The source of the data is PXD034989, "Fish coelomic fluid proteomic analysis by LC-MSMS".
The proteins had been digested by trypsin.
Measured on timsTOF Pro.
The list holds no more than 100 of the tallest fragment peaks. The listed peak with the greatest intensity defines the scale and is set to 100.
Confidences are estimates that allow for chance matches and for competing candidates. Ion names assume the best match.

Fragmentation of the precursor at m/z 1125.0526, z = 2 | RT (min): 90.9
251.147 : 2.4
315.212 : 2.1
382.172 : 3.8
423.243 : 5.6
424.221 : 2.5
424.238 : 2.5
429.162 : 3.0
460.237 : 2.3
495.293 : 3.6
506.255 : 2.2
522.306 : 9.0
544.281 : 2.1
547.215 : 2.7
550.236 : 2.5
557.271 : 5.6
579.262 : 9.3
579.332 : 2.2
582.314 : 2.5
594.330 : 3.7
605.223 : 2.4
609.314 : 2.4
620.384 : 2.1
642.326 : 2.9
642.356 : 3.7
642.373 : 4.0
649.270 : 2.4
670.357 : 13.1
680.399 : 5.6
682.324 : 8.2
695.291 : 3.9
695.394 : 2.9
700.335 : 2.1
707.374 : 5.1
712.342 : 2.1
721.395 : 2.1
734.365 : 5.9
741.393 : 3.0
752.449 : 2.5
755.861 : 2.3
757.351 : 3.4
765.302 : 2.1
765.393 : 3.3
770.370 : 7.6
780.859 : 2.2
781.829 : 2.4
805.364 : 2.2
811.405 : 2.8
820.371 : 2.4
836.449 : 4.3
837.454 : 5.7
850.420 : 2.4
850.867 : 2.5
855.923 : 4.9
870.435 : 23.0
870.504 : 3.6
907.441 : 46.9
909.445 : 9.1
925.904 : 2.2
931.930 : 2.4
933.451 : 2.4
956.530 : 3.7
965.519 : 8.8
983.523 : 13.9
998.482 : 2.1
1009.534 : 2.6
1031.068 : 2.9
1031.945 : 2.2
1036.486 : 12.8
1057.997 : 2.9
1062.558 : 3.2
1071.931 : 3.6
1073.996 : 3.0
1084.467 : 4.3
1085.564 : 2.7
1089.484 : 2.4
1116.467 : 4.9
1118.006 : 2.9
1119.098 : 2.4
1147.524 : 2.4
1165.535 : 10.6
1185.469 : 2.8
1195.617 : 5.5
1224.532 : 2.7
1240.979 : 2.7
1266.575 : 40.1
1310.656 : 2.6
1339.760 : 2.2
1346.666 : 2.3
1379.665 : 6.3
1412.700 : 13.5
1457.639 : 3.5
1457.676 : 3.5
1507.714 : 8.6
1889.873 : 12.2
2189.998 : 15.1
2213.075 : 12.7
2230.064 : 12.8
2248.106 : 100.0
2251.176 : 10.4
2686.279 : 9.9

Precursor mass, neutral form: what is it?
It is 2248.091 Da, since (m/z − 1.00728) × 2 gives that value.

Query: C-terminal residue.
Arginine, written R.

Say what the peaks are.
423.24 [y3], 424.22 [int FLY], 522.31 [y4], 670.36 [b5], 682.32 [y5], 741.39 [b6], 870.44 [b7], 907.44 [y7], 965.52 [b8-H2O], 983.52 [b8], 1036.49 [y8], 1147.52 [y9-H2O], 1165.54 [y9], 1195.62 [b10-H2O], 1266.58 [y10], 1379.67 [y11], 1889.87 [y15]

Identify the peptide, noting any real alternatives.
VFLYFAEITEEPQC[Carbamidomethyl]VTFR (firm, 99%)